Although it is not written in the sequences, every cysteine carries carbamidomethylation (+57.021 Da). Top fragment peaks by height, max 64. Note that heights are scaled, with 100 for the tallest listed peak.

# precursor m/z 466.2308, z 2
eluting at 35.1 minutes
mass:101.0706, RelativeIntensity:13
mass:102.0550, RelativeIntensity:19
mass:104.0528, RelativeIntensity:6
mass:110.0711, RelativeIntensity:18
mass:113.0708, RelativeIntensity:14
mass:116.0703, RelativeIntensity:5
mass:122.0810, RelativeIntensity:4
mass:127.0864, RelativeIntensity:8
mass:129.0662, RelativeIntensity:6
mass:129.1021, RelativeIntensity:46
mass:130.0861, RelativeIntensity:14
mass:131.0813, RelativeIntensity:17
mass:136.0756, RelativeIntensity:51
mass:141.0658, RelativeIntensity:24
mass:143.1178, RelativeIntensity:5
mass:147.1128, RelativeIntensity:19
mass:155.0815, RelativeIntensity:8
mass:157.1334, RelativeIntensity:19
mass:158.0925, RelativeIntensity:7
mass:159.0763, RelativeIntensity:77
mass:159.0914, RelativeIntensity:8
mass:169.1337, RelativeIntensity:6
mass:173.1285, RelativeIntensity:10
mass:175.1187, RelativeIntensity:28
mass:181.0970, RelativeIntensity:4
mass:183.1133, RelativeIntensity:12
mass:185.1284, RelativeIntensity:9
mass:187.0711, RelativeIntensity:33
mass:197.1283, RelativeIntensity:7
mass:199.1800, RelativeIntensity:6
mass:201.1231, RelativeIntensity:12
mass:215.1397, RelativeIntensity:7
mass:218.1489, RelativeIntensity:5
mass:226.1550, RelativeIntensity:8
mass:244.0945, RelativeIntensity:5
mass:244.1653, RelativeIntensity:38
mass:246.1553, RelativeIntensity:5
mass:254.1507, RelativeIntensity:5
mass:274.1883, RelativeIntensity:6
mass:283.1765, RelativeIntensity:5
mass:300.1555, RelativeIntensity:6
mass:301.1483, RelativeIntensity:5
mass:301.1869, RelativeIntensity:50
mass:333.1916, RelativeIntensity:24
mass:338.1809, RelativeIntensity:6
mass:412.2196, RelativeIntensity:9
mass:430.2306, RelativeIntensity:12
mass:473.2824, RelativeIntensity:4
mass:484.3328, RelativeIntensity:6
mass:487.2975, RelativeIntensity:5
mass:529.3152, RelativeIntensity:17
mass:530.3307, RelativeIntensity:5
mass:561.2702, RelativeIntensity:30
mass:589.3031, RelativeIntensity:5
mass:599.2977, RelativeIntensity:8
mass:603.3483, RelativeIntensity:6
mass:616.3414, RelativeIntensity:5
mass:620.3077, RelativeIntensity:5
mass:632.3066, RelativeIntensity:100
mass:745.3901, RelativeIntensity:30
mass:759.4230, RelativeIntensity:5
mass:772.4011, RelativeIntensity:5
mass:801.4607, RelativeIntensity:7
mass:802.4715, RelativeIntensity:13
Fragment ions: {"102.0550": "immonium E", "104.0528": "immonium M", "127.0864": "int. GP-CO", "129.1021": "y1-H2O", "130.0861": "y1-NH3", "147.1128": "y1", "155.0815": "int. GP", "157.1334": "int. AI-CO", "159.0763": "a2", "185.1284": "int. AI", "187.0711": "b2", "226.1550": "y2-H2O", "244.1653": "y2", "283.1765": "y3-H2O", "300.1555": "b3", "301.1869": "y3", "412.2196": "y4-H2O", "430.2306": "y4", "561.2702": "y5", "632.3066": "y6", "745.3901": "y7"}
Best candidate: DAIAMEGPK
ID confidence: very strong
Next best: none in contention
Modifications: none
Elemental formula: C39H66N10O14S
Calculated monoisotopic mass: 930.4481 Da
Backbone bonds with an ion: 7 of 8
From protein: DL-methionine transporter subunit periplasmic-binding component of ABC superfamily (metQ, Q1LQF4)
Observed mass: 930.447 Da

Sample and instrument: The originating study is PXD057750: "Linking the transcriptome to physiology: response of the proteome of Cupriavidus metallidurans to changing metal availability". Sampled organism(s): Cupriavidus metallidurans CH34. Sample details: medium: Tris-buffered mineral salt medium with sodium gluconate. Cleavage enzyme: trypsin. Acquired on Orbitrap Exploris 480 with HCD.